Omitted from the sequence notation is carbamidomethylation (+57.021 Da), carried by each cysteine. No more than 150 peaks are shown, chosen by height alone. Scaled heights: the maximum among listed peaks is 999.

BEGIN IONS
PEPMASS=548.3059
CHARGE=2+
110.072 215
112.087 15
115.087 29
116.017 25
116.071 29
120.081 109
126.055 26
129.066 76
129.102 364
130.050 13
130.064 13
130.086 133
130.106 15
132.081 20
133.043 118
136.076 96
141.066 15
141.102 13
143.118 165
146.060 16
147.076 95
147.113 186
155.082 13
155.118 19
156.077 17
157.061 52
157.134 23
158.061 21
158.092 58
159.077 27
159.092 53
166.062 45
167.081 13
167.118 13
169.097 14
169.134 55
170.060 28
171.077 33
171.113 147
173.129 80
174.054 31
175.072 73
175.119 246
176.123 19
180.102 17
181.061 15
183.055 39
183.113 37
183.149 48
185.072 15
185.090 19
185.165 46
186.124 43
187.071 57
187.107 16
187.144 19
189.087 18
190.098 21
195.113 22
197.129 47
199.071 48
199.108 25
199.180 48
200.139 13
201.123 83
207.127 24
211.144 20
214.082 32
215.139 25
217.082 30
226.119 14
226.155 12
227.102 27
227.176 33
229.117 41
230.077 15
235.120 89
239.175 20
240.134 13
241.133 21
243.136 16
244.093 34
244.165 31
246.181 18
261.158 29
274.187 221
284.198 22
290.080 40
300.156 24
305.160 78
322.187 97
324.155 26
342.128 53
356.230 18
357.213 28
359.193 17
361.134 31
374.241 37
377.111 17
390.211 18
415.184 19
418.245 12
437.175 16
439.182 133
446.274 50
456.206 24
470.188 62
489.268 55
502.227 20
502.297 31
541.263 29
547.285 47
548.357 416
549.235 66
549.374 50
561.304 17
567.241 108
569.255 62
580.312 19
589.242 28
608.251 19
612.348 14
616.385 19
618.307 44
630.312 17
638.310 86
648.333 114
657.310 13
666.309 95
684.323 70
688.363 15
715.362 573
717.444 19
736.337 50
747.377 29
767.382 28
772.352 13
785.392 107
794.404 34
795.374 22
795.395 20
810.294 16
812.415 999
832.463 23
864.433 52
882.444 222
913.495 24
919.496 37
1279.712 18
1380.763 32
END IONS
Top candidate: GLIPPEDQVK
Est. probability: 99%
Also possible: none
Modifications: none
Formula: C49H82N12O16
Theoretical neutral mass: 1094.5972 Da
Precursor error: +0.1 ppm
Explained intensity: 38%
Bonds covered: 8 of 9
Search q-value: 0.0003
Precursor neutral mass: 1094.597 Da
Residues whose order the peaks leave open: G1-L2
Interpreted peaks:
| m/z | ion |
|---|---|
| 812.415 | y7 |
| 715.362 | y6 |
| 129.102 | y1-H2O |
| 147.113 | y1 |
| 143.118 | a2 |
| 171.113 | b2 |
| 130.086 | y1-NH3 |
| 439.182 | int(PPED) |
| 567.241 | int(PPEDQ) |
| 666.309 | int(PPEDQV) |
| 569.255 | int(PEDQV) |
| 470.188 | int(PEDQ) |
| 489.268 | y4 |
| 342.128 | int(PED) |
| 618.307 | y5 |
| 374.241 | y3 |
| 794.404 | y7-H2O |
| 357.213 | y3-NH3 |
| 324.155 | int(PPE) |
| 284.198 | b3 |
| 795.395 | y7-NH3 |
| 356.230 | y3-H2O |
| 246.181 | y2 |

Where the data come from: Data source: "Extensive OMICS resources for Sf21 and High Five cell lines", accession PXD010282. Species in the dataset: Spodoptera frugiperda and Trichoplusia ni. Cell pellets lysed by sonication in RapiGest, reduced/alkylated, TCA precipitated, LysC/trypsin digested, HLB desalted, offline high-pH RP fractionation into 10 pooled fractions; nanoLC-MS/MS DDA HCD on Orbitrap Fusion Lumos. The sample: strain: Sf21; material: cells; extract: tryptic peptides, high pH reversed-phase prefractionated; method: MaxQuant Andromeda peak list, HCD FTMS. Peptides were produced with trypsin as the protease. Fragment peaks have been charge-reduced to 1+ wherever their charge could be determined.